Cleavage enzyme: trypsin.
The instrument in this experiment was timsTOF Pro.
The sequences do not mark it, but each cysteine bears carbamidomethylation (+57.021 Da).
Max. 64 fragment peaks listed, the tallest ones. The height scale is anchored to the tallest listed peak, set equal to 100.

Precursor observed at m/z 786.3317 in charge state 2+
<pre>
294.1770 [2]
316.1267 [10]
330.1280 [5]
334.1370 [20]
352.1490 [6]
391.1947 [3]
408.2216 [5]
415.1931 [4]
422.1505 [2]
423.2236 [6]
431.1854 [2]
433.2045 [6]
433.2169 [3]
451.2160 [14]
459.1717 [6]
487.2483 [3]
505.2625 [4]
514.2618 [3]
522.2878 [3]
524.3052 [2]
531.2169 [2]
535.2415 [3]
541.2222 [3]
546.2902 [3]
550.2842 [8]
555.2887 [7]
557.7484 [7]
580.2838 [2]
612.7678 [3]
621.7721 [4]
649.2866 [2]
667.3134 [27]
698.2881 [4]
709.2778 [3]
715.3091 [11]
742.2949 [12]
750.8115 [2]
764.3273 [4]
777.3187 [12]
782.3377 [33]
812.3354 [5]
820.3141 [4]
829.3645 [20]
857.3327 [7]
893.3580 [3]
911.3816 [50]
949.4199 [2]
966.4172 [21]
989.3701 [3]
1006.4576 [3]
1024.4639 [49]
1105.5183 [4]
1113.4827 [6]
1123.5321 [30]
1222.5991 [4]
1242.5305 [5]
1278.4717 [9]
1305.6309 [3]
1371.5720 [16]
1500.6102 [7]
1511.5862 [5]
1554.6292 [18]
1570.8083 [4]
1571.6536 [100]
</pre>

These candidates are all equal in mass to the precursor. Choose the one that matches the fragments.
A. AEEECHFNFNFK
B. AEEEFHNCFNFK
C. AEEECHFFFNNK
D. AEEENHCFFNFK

B fits best. Counting the matched b and y ions gives 12 for A, 17 for B, 8 for C and 12 for D.

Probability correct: 99%
Annotation: 294.1770 y2, 408.2216 y3, 555.2887 y4, 715.3091 y5, 829.3645 y6, 415.1931 y6++, 966.4172 y7, 1113.4827 y8, 1242.5305 y9, 621.7721 y9++, 1371.5720 y10, 1500.6102 y11, 750.8115 y11++, 330.1280 b3, 459.1717 b4, 857.3327 b7, 1278.4717 b10, 391.1947 y3-NH3, 698.2881 y5-NH3, 812.3354 y6-NH3, 612.7678 y9-H2O++, 742.2949 y11-NH3++, 777.3187 p-H2O++, 1571.6536 p